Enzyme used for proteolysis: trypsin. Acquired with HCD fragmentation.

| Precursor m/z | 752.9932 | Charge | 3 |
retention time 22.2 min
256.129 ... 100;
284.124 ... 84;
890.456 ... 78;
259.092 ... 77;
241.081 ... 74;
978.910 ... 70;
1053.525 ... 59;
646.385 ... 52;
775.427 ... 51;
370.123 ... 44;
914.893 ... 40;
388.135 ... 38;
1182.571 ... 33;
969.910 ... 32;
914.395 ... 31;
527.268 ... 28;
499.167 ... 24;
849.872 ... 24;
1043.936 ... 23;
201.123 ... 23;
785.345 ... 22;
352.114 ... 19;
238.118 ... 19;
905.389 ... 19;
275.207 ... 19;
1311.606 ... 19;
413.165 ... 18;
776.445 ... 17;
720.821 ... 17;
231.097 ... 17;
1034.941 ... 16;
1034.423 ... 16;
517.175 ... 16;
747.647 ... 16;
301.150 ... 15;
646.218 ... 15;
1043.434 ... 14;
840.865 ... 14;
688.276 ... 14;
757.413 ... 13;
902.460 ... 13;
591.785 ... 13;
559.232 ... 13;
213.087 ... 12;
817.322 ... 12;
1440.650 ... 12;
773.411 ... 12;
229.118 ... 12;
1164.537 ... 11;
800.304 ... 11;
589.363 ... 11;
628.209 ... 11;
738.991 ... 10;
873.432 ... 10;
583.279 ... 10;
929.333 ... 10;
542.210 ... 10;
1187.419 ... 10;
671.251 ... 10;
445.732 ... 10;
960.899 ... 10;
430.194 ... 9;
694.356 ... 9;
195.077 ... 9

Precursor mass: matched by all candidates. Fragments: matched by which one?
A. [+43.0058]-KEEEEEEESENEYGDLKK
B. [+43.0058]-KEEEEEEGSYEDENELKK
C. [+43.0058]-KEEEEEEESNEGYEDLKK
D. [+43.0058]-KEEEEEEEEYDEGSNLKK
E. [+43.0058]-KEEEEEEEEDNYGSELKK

Choice D, [+43.0058]-KEEEEEEEEYDEGSNLKK.

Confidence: 0.99
Interpreted peaks:
- 231.097: int(EE-CO)
- 241.081: int(EE-H2O)
- 259.092: int(EE)
- 275.207: y2
- 284.124: b2-NH3
- 301.150: b2
- 370.123: int(EEE-H2O)
- 388.135: int(EEE)
- 413.165: b3-NH3
- 430.194: b3
- 445.732: y8++
- 517.175: int(EEEE)
- 527.268: y9++
- 542.210: b4-NH3
- 559.232: b4
- 583.279: y10-NH3++
- 589.363: y5
- 591.785: y10++
- 646.385: y6
- 671.251: b5-NH3
- 688.276: b5
- 720.821: y12++
- 757.413: y7-H2O
- 775.427: y7
- 785.345: y13++
- 800.304: b6-NH3
- 817.322: b6
- 840.865: y14-H2O++
- 849.872: y14++
- 873.432: y8-NH3
- 890.456: y8
- 905.389: y15-H2O++
- 914.395: y15++
- 914.893: y15++ isotope
- 929.333: b7-NH3
- 969.910: y16-H2O++
- 978.910: y16++
- 1034.423: y17-H2O++
- 1043.434: y17++
- 1043.936: y17++ isotope
- 1053.525: y9
- 1164.537: y10-H2O
- 1182.571: y10
- 1187.419: b9-NH3
- 1311.606: y11
- 1440.650: y12